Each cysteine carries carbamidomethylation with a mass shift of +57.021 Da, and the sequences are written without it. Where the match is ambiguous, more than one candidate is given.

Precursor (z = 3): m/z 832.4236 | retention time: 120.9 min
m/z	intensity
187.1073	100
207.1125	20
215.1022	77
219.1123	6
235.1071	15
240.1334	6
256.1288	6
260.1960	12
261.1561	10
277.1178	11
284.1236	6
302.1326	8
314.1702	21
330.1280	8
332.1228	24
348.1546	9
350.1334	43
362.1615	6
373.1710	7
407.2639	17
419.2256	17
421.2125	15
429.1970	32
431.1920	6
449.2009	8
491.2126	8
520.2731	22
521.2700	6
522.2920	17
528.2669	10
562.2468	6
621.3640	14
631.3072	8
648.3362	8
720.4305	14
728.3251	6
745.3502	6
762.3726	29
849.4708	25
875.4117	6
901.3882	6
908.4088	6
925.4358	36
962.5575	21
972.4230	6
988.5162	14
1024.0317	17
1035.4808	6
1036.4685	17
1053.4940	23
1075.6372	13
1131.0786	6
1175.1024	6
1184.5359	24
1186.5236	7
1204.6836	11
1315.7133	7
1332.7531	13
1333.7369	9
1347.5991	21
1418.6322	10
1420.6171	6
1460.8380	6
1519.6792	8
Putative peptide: FSDVAGAEEEKQELIEVVDFLK
Certainty: 0.99
PTMs: none | Chemical formula: C112H175N25O39 | Monoisotopic mass: 2494.2479 Da | Precursor error: +0.4 ppm | Explained intensity: 37% | Bonds covered: 15 of 21 | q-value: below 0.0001 | Order not shown by the fragments: F1-S2, G6-E10, L21-K22
Labelled peaks:
207.1125 → a2
235.1071 → b2
260.1960 → y2
284.1236 → internal-SDV-H2O
302.1326 → internal-SDV
330.1280 → internal-AEE
332.1228 → b3-H2O
350.1334 → b3
373.1710 → internal-SDVA
407.2639 → y3
431.1920 → b4-H2O
449.2009 → b4
522.2920 → y4
621.3640 → y5
720.4305 → y6
849.4708 → y7
962.5575 → y8
988.5162 → y17++
1024.0317 → y18++
1075.6372 → y9
1131.0786 → y20++
1204.6836 → y10
1315.7133 → y11-NH3
1332.7531 → y11
1420.6171 → b13
1460.8380 → y12
Likely co-fragmented peptide: DVVDVFEATTAYMQYNQTGTNK (3+, m/z 832.38): b2 215.1022, y2 261.1561, b3 314.1702, y4 419.2256, b4 429.1970, y5 520.2731, b5 528.2669, y7 762.3726, b8 875.4117, y8 925.4358, y9 1053.4940, y10 1184.5359, y11 1347.5991, y12 1418.6322, y13 1519.6792

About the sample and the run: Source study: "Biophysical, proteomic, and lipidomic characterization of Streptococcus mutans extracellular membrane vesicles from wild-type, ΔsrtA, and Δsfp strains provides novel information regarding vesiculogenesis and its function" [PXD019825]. Sample: Streptococcus mutans serotype C. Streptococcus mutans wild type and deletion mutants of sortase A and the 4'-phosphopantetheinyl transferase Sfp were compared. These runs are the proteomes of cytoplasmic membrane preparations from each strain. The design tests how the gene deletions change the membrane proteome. Sample details: material: cytoplasmic membrane; medium: Terleckyj defined medium; genotype: wild type. Peptides were generated by digestion with trypsin. MS used: Q Exactive HF.